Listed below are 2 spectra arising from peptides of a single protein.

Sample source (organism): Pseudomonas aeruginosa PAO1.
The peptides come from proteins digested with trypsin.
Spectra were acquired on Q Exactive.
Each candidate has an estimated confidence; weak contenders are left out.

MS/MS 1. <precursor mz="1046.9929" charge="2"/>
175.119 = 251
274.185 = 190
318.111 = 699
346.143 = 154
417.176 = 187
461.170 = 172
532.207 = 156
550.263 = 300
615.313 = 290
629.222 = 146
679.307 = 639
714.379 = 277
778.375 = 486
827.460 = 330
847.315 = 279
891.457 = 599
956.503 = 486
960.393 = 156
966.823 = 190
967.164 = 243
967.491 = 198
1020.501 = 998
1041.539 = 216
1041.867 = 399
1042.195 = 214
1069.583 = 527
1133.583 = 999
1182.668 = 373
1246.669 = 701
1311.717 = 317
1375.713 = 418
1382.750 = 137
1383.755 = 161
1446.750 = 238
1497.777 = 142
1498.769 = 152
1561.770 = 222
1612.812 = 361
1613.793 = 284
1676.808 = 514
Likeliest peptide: ADMVDDAELLELVEM(ox)EVR
Conf.: 99%
Interpreted peaks:
  175.119 y1
  274.185 y2
  318.111 b3
  346.143 internal DMV
  417.176 b4
  461.170 internal DMVD
  532.207 b5
  550.263 y4
  615.313 y5-CH4SO
  629.222 b6-H2O
  679.307 y5
  714.379 y6-CH4SO
  778.375 y6
  827.460 y7-CH4SO
  847.315 b8
  891.457 y7
  956.503 y8-CH4SO
  960.393 b9
  1020.501 y8
  1069.583 y9-CH4SO
  1133.583 y9
  1182.668 y10-CH4SO
  1246.669 y10
  1311.717 y11-CH4SO
  1375.713 y11
  1382.750 y12-CH4SO
  1383.755 y12-CH4SO M+1
  1446.750 y12
  1497.777 y13-CH4SO
  1498.769 y13-CH4SO M+1
  1561.770 y13
  1612.812 y14-CH4SO
  1676.808 y14

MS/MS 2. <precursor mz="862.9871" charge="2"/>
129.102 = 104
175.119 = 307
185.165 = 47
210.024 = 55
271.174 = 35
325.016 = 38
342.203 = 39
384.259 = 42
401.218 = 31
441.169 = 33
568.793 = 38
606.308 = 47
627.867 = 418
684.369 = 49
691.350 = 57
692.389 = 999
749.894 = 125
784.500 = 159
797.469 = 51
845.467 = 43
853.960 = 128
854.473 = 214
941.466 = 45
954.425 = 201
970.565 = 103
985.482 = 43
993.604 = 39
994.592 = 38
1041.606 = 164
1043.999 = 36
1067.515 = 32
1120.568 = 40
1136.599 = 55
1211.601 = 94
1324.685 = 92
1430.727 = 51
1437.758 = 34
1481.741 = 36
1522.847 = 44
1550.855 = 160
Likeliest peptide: LLDEGRAGENVGILLR
Conf.: 99%
Interpreted peaks:
  175.119 y1
  271.174 y2-NH3
  342.203 b3
  384.259 y3-NH3
  568.793 b11-H2O++
  606.308 b12++
  627.867 y12++
  684.369 b6
  692.389 y13++
  749.894 y14++
  784.500 y7
  854.473 p-NH3++
  941.466 b9
  970.565 y9
  1041.606 y10
  1211.601 b12
  1324.685 b13
  1437.758 b14
  1550.855 b15

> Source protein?
Elongation factor Tu (tufA, P09591).

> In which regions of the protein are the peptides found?
ADMVDDAELLELVEMEVR (138-155), LLDEGRAGENVGILLR (268-283).

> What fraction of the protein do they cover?
9%, that is 34 of 397 residues.